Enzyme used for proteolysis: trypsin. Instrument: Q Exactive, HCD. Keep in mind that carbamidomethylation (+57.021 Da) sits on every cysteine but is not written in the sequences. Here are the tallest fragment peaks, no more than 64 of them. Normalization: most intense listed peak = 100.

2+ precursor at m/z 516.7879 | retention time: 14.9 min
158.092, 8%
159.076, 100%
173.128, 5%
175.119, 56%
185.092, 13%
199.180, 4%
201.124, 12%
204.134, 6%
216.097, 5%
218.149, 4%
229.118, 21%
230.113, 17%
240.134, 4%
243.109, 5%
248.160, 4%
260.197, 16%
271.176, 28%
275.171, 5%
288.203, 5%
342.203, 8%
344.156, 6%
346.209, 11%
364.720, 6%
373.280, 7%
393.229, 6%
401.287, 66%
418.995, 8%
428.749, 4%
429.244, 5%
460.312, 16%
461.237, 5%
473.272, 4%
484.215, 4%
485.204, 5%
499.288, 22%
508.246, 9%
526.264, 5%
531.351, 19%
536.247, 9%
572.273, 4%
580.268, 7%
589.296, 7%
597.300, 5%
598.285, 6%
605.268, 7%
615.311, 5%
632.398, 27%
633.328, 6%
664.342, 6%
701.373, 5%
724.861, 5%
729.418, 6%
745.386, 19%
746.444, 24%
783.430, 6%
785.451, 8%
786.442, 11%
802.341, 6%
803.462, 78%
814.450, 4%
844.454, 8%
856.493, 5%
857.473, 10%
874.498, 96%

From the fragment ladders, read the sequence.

Precursor at m/z 516.7879 and 2+, hence neutral mass 1031.561 Da.

The y series is read from the C-terminus and starts from water plus a proton (19.018):
y2 260.197: +241.179 = a gap consistent with K + L/I
y3 373.280: +113.083 = L/I
y4 460.312: +87.032 = S
y5 531.351: +71.039 = A
y6 632.398: +101.047 = T
y7 746.444: +114.046 = N
y8 803.462: +57.018 = G
y9 874.498: +71.036 = A
From the last y ion up to MH+: 158.07 = a gap consistent with A + S, or G + T

b ions in order from the N-terminus, measured from a proton (1.007):
b2 159.076: +158.069 = a gap consistent with A + S, or G + T
b3 230.113: +71.037 = A

From these steps alone: {158.069}AGNTASL{241.179}. L stands for leucine or isoleucine, which have the same mass.

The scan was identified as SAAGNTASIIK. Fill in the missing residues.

SA accounts for the 158.069 gap (calc. 158.069).
IK accounts for the 241.179 gap (calc. 241.179).
Peptide mass: 1031.561 Da (calculated).

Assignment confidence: 99%
Peak identities:
  260.20 y2+
  373.28 y3+
  460.31 y4+
  531.35 y5+
  632.40 y6+
  746.44 y7+
  803.46 y8+
  874.50 y9+
  473.27 y10++
  159.08 b2+
  230.11 b3+
  729.42 y7-NH3+
  364.72 y7-H2O++
  785.45 y8-H2O+
  786.44 y8-NH3+
  393.23 y8-H2O++
  856.49 y9-H2O+
  857.47 y9-NH3+
  428.75 y9-H2O++
  429.24 y9-NH3++
  484.22 b6-H2O+
  485.20 b6-NH3+
  173.13 int. SI-CO
  201.12 int. SI
  216.10 int. NT
  243.11 int. AGN
  344.16 int. AGNT